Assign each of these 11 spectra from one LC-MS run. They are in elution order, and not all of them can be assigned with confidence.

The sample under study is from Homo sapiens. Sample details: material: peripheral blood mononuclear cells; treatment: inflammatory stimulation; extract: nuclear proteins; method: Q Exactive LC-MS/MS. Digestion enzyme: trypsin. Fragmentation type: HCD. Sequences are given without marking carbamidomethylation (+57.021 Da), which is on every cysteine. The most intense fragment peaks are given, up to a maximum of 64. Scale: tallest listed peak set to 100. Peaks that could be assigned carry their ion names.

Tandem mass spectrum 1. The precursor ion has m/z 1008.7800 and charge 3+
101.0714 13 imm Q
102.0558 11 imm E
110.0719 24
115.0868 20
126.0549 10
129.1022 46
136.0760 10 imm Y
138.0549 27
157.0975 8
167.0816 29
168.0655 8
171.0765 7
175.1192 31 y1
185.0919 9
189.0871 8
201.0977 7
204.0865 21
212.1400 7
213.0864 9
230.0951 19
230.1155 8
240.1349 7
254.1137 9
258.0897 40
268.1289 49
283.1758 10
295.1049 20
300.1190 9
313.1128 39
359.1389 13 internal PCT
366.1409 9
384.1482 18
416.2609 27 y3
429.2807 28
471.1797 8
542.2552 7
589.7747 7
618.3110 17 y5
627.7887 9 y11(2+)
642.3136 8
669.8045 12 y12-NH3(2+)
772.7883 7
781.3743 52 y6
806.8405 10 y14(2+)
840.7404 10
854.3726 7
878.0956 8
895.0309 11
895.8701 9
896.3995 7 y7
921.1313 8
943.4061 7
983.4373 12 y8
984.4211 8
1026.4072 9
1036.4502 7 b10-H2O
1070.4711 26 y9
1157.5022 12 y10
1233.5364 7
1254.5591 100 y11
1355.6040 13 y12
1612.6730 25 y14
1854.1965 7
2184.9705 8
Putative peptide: [Acetyl]-M[Oxidation]KSSSSVTTSETQPCTPSSSDYSDLQR
Confidence: 90%
Modified residues: acetylation on the N-terminus and oxidation on M1; Monoisotopic mass: 3023.2972 Da; Precursor error: +6.9 ppm; Explained intensity: 39%; Taxon: Homo sapiens

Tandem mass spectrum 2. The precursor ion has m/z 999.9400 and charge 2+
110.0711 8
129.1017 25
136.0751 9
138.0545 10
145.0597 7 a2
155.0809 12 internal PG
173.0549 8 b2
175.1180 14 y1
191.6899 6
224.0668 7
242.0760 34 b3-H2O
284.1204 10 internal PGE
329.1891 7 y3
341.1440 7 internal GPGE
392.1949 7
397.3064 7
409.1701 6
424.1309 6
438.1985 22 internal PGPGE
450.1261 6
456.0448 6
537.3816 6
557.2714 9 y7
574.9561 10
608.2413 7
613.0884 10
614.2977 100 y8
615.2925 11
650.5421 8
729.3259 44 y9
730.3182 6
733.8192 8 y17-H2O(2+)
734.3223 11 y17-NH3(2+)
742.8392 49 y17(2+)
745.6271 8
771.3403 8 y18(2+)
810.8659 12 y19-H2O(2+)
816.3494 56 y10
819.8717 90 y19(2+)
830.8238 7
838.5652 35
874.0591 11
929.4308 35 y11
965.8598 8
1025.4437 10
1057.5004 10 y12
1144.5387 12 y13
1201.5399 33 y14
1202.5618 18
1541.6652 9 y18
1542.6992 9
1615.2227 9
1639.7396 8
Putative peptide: DGSTPGPGEGSQLSN[Deamidated]GGGGGPGR
Confidence: 99%
Modified residues: deamidation on N15; Monoisotopic mass: 1997.8675 Da; Precursor error: -1.0 ppm; Explained intensity: 68%; Taxon: Homo sapiens

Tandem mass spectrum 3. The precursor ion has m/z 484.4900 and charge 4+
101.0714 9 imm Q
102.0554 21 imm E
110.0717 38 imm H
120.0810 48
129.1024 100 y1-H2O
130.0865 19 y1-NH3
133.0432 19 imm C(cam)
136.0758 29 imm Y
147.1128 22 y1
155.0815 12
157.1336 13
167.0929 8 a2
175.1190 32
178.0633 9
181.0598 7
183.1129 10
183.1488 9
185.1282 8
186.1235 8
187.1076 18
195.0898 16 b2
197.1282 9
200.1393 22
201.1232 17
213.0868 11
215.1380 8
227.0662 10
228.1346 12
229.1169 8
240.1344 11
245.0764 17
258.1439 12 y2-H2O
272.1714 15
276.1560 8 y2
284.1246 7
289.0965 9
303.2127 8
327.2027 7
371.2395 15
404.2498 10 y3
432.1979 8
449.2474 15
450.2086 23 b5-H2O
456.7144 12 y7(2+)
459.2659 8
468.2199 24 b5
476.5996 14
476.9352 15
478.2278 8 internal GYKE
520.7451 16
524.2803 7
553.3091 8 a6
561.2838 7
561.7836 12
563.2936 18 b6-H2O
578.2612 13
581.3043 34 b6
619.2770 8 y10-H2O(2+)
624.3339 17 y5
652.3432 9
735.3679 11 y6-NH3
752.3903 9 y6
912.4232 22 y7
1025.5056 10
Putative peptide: GHTTALVEDVCQGYKEK
Confidence: 99%
Modified residues: only the fixed ones; Monoisotopic mass: 1933.9204 Da; Precursor error: +5.4 ppm; Explained intensity: 51%; Taxon: Homo sapiens

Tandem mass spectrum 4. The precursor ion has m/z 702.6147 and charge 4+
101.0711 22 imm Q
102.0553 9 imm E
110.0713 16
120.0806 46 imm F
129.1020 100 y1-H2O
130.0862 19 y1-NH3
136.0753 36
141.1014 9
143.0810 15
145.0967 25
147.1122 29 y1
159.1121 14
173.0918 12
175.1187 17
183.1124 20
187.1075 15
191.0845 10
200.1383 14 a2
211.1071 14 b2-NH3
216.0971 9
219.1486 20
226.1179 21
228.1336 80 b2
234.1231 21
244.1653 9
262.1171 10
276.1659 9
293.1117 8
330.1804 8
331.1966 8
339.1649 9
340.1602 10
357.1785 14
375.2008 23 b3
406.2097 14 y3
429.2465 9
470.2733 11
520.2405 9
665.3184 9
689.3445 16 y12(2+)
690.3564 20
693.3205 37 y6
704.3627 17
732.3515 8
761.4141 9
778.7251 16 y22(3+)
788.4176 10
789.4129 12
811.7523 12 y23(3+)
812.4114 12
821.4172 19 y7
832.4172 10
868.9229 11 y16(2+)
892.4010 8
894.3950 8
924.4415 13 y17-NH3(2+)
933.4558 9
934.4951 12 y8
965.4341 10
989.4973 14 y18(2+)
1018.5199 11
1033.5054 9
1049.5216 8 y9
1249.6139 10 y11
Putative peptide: INFVGGNKLQSTGNKAEDIKGTECVK
Confidence: 99%
Modified residues: only the fixed ones; Monoisotopic mass: 2806.4283 Da; Precursor error: +0.5 ppm; Explained intensity: 50%; Taxon: Homo sapiens

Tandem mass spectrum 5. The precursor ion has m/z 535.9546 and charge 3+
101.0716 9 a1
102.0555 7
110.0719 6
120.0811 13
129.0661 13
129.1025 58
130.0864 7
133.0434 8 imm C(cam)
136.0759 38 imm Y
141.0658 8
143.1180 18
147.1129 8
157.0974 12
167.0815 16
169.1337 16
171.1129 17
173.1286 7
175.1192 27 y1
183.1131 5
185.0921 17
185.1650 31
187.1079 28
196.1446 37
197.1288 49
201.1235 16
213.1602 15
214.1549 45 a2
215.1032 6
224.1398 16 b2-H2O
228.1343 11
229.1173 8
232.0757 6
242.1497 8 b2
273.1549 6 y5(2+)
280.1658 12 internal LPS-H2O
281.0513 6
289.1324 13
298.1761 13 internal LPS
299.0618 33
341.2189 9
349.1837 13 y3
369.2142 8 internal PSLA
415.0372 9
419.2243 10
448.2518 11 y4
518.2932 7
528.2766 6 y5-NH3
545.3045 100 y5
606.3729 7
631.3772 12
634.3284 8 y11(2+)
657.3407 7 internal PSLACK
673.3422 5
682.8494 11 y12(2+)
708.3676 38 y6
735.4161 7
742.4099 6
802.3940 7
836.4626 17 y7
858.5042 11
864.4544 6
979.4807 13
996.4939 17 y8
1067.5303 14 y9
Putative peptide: QLPSLACKYPVSSR
Confidence: 99%
Modified residues: only the fixed ones; Monoisotopic mass: 1604.8345 Da; Precursor error: +4.7 ppm; Explained intensity: 42%; Taxon: Homo sapiens

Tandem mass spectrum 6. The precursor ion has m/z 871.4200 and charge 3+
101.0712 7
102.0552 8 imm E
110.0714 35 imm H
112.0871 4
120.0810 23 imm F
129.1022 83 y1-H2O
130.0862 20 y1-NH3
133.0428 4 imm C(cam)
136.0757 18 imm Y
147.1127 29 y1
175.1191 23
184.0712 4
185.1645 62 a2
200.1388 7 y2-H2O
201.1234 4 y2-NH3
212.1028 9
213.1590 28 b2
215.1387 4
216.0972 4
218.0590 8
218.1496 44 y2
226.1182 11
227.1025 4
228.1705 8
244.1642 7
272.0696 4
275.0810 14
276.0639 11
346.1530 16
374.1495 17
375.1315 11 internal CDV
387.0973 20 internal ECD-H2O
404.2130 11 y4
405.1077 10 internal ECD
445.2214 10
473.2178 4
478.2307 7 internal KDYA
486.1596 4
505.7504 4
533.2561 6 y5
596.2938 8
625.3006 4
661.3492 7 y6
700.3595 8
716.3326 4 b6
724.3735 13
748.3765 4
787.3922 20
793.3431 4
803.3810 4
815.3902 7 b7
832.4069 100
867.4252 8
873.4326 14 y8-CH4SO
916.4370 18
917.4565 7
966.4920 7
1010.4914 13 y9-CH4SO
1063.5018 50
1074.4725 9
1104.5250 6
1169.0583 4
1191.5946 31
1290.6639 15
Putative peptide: VIECDVVKDYAFVHM[Oxidation]EKEADAK
Confidence: 90%
Modified residues: oxidation on M15; Monoisotopic mass: 2611.2298 Da; Precursor error: +3.2 ppm; Explained intensity: 49%; Taxon: Homo sapiens

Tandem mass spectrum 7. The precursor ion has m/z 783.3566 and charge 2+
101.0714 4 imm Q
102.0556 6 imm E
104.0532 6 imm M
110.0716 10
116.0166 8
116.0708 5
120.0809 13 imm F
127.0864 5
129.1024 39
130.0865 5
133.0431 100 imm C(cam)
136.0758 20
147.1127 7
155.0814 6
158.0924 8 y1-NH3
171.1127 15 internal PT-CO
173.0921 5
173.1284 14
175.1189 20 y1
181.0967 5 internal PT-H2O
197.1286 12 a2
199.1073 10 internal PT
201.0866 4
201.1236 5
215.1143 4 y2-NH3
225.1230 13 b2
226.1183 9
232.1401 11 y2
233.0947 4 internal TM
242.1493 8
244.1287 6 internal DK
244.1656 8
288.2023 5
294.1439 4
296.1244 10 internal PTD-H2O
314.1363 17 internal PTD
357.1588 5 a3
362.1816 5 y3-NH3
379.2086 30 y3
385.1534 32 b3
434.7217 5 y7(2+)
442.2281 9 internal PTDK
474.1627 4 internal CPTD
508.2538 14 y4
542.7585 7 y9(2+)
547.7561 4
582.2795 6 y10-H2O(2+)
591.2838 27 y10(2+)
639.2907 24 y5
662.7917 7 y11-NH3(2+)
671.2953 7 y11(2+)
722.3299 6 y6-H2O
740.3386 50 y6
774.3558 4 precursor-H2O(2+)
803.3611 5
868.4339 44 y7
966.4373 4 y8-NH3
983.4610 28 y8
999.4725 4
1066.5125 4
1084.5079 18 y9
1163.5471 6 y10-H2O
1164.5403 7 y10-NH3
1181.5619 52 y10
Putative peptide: [Gln->pyro-Glu]-QLCPTDKTMEFGR
Confidence: 99%
Modified residues: cyclisation to pyroglutamate on the N-terminus; Monoisotopic mass: 1564.7014 Da; Precursor error: -1.8 ppm; Explained intensity: 79%; Taxon: Homo sapiens

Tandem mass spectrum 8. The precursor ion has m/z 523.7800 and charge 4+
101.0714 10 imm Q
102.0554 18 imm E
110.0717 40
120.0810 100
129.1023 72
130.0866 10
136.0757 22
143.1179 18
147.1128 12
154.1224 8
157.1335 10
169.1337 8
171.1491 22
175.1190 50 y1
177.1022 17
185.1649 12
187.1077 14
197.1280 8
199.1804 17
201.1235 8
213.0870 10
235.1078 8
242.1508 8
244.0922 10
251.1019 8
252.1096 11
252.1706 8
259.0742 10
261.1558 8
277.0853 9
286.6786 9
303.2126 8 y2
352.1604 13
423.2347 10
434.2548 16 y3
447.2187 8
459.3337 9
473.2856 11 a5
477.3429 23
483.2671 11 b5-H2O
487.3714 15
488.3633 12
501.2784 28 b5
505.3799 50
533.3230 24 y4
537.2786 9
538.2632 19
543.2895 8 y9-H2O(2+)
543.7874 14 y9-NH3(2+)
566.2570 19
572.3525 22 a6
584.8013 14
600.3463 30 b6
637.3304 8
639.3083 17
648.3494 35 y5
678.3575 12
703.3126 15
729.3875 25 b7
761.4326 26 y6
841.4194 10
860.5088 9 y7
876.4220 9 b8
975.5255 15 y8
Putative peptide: LRGSSVEM[Oxidation]LQDVIDVMKR
Confidence: 99%
Modified residues: oxidation on M8; Monoisotopic mass: 2091.0816 Da; Precursor error: +4.4 ppm; Explained intensity: 33%; Taxon: Homo sapiens

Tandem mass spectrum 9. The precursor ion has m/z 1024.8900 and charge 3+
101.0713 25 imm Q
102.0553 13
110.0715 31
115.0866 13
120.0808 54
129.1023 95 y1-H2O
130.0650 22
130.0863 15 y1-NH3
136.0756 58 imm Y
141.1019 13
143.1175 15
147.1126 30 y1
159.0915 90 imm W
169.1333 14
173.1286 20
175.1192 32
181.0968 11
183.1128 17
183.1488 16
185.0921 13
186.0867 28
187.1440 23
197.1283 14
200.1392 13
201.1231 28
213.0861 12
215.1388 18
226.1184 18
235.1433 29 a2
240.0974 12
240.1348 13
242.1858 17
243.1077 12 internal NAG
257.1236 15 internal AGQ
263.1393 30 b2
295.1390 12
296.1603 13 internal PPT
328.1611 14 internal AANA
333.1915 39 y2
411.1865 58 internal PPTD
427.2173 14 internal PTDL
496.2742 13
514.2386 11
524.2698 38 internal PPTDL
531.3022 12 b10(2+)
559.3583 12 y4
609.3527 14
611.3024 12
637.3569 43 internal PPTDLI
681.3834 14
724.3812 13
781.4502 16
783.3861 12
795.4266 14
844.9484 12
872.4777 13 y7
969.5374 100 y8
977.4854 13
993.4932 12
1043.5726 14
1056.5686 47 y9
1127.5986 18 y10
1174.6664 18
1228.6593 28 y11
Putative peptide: YVLKAGQTVTIWAANAGVTASPPTDLIWK isolated at M+1
Confidence: 50%
Other candidates: YVLKAGQTVTIWAAN[Deamidated]AGVTASPPTDLIWK, 35%
The extra dalton could be deamidation or an isotope peak.
Taxon: Homo sapiens

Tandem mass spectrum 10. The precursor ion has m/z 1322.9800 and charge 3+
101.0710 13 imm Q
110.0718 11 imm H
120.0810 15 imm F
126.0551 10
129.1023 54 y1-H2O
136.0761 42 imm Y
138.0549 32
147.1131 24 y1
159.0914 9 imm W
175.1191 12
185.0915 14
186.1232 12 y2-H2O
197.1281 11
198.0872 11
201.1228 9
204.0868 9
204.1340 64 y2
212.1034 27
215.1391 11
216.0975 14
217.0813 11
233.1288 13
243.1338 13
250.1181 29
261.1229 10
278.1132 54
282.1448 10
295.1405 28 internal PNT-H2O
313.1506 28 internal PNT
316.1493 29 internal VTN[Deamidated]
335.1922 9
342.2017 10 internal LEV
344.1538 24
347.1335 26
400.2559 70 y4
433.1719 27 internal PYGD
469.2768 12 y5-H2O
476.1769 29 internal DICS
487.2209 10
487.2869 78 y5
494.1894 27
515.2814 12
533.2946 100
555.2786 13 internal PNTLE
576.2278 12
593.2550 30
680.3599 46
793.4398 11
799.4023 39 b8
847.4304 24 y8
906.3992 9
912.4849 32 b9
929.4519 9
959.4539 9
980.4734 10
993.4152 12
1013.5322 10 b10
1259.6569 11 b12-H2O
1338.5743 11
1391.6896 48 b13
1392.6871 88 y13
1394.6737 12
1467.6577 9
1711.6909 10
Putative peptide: VFSVGTHAITTYNPNTLEVTN[Deamidated]QWPYGDICSISPVGK
Confidence: 35%
Other candidates: VFSVGTHAITTYNPN[Deamidated]TLEVTNQWPYGDICSISPVGK, 30%; VFSVGTHAITTYNPNTLEVTNQ[Deamidated]WPYGDICSISPVGK, 20%; another sequence or form, 15%
These differ only in where the modification sits.
Taxon: Homo sapiens

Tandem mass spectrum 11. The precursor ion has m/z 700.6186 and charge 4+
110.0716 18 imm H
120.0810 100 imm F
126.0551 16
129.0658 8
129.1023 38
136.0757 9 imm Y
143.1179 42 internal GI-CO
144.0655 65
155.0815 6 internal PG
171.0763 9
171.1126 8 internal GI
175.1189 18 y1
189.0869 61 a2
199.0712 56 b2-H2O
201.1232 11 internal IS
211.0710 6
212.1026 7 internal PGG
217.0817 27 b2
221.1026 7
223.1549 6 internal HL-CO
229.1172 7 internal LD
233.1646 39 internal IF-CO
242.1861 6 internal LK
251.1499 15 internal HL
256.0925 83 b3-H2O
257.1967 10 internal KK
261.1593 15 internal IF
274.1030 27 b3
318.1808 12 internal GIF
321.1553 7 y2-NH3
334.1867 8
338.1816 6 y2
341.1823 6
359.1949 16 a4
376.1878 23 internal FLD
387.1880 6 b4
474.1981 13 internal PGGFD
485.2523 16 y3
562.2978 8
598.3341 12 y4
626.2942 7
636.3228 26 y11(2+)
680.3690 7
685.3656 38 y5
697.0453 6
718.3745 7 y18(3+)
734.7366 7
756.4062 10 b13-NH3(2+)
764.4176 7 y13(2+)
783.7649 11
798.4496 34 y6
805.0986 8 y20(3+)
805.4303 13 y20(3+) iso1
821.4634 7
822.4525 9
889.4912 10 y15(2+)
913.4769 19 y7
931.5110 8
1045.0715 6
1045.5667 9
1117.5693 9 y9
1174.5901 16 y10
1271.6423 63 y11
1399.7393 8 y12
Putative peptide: DTGIFLDLM[Oxidation]HLKKPGGFDISLFYR
Confidence: 99%
Modified residues: oxidation on M9; Monoisotopic mass: 2798.4466 Da; Precursor error: -0.5 ppm; Explained intensity: 79%; Taxon: Homo sapiens